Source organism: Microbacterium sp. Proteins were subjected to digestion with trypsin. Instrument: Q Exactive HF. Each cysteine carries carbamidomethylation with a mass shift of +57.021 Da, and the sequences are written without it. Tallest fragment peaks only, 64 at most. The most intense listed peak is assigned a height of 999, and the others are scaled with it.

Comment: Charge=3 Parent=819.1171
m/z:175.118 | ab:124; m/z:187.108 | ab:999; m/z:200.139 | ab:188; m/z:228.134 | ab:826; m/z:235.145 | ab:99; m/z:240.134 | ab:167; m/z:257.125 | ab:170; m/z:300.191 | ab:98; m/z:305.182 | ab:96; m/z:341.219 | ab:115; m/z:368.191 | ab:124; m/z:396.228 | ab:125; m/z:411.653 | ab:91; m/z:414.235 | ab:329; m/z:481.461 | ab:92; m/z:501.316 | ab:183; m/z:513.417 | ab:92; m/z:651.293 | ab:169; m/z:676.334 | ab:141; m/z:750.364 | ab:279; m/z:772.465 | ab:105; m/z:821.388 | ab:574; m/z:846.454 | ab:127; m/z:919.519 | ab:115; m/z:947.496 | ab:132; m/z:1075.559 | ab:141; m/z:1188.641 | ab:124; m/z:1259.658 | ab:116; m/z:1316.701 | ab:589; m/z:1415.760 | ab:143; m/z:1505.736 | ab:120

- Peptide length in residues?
  The peptide has 25 residues.

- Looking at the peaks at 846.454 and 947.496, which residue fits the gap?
  Spacing 101.042 -> threonine (T), residue mass 101.048.

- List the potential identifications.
  SVINIASVAGQVGALQTGIHYAASK - almost certain

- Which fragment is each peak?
  b(2) = 187.108, internal IN-28 = 200.139, internal IN = 228.134, internal AGQ = 257.125, b(3) = 300.191, y(3) = 305.182, internal INI = 341.219, b(4)-18 = 396.228, b(4) = 414.235, y(6) = 676.334, y(8) = 846.454, y(9) = 947.496, y(10) = 1075.559, y(11) = 1188.641, y(12) = 1259.658, y(13) = 1316.701, y(14) = 1415.760

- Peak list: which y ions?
  y3, y6, y8, y9, y10, y11, y12, y13 and y14.

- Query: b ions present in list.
  b2, b3 and b4.